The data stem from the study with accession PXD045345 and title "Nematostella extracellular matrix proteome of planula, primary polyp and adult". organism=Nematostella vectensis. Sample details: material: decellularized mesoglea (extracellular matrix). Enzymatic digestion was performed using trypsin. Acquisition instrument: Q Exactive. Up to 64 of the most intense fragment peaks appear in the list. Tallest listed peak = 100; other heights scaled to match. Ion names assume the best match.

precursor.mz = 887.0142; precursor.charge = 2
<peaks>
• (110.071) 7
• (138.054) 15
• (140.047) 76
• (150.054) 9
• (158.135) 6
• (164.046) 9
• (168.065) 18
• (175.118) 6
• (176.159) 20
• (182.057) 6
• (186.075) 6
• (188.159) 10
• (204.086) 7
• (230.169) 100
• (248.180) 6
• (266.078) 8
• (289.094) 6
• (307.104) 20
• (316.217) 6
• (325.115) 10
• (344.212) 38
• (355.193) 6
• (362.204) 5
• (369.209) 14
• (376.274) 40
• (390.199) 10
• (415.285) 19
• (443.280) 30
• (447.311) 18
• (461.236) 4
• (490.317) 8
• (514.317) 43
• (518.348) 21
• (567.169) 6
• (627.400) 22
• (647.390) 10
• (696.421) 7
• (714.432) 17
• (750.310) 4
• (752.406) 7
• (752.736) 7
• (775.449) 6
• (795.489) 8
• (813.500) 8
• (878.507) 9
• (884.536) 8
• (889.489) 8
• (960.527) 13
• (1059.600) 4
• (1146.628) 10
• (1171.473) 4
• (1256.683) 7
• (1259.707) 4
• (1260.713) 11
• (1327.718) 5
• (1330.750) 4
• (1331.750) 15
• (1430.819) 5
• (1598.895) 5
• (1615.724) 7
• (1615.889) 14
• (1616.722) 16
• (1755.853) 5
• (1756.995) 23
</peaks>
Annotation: 376.274 [y1+], 447.311 [y2+], 518.348 [y3+], 647.390 [y4+], 775.449 [y5+], 889.489 [y6+], 960.527 [y7+], 1059.600 [y8+], 1146.628 [y9+], 1259.707 [y10+], 1330.750 [y11+], 344.212 [b1+], 443.280 [b2+], 514.317 [b3+], 627.400 [b4+], 714.432 [b5+], 813.500 [b6+], 884.536 [b7+], 696.421 [b5-H2O+], 795.489 [b6-H2O+], 316.217 [a1+], 415.285 [a2+], 878.507 [precursor-NH3++], 230.169 [tag ion]
Best hit: (tmt)-NVALSVANQEAAK(tmt)
Assignment confidence: very strong
Modified residues: a TMT 6/10/11-plex tag on the N-terminus and a TMT 6/10/11-plex tag on K13
Formula: C71[13C]8H135N19[15N]2O24
Backbone bonds with an ion: 12 of 12
Residues the ladder does not order: none